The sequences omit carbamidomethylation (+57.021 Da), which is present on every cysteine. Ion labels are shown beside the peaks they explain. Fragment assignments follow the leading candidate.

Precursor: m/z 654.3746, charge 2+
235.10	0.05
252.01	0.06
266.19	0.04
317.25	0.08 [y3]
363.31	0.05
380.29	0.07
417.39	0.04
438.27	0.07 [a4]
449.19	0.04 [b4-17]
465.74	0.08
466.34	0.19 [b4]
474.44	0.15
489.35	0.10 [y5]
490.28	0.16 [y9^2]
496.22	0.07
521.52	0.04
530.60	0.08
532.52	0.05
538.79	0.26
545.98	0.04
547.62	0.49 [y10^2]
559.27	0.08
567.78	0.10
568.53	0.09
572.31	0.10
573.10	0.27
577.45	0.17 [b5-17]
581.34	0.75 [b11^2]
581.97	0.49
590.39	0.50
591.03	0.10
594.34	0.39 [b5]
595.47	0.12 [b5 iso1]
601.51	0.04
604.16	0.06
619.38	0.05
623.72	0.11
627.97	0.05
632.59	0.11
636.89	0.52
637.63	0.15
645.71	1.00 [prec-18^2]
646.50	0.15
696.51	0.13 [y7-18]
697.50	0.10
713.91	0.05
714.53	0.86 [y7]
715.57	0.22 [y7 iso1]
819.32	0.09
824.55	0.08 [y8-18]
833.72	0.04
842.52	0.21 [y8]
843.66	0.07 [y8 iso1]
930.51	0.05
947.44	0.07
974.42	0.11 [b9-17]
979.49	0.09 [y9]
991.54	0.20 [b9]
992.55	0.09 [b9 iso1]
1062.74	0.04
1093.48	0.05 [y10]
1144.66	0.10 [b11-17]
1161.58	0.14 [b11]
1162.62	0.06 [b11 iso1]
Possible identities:
1. TINHKPKGDAVK (prob. 0.99)
PTMs: none
Chemical formula: C57H98N18O17
Error: -0.8 ppm
Precursor neutral mass: 1306.735 Da

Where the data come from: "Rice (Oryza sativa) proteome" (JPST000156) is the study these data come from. Sample origin: Oryza sativa. Sample conditions: material: undifferentiated cultured cells; extract: tryptic digest. Peptides were produced with trypsin as the protease. The data come from LTQ Orbitrap. Fragment m/z values are accurate only to about 0.5.